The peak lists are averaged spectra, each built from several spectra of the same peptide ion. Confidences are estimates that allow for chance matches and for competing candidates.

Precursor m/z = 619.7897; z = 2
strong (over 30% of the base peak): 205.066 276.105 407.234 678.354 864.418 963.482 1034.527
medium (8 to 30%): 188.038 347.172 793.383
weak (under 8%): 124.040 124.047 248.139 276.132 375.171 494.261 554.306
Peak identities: b2 at 205.07, b3 at 276.11, b4 at 375.17, y3 at 407.23, y4 at 494.26, y6 at 678.35, y7 at 793.38, y8 at 864.42, y9 at 963.48, y10 at 1034.53
First choice: GM(ox)AVADPSSPYK
Estimated confidence: near certain, 99%
PTMs: oxidation on M2; Molecular formula: C53H83N13O19S; Cleavages seen: 7 of 11

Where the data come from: The sample was taken from Zea mays. Fragment ions were generated by CID.